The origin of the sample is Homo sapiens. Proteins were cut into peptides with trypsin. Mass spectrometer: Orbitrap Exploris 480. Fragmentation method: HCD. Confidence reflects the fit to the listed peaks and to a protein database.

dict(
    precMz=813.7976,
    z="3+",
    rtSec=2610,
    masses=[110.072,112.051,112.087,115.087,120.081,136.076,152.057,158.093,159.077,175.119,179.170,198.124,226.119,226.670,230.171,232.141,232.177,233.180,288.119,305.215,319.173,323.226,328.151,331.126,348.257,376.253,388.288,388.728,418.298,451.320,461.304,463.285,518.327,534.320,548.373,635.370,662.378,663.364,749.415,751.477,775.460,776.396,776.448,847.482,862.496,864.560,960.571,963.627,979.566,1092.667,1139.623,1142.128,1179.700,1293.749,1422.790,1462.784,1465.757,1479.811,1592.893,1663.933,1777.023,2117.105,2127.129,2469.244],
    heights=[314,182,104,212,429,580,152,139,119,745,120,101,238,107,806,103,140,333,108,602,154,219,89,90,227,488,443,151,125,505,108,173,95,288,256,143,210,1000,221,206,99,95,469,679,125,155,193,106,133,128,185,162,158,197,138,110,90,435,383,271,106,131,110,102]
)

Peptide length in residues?
A total of 18 residues.

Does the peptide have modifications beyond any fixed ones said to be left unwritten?
Yep: a TMTpro tag on the N-terminus and a TMTpro tag on K15.

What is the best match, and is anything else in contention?
  [+304.2071]-ASAELALGENSEVLK[+304.2071]SGR, very strong, 99%

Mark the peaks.
immonium R-NH3 112.09, y1-NH3 158.09, internal SA 159.08, y1 175.12, y2 232.14, internal SAE 288.12, tag ion 305.22, y3 319.17, internal ENS 331.13, a1 348.26, b1 376.25, b2 463.29, b3 534.32, a4 635.37, b4 663.36, y4 751.48, b5 776.45, b6 847.48, y5 864.56, b7 960.57, y6 963.63, y7 1092.67, y8 1179.70, y9 1293.75, y10 1422.79, y11-NH3 1462.78, y11 1479.81, y12 1592.89, y13 1663.93, y14 1777.02

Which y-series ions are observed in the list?
y1, y2, y3, y4, y5, y6, y7, y8, y9, y10, y11, y12, y13 and y14.

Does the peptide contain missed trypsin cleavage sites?
Missed cleavage count: 1; located after K15.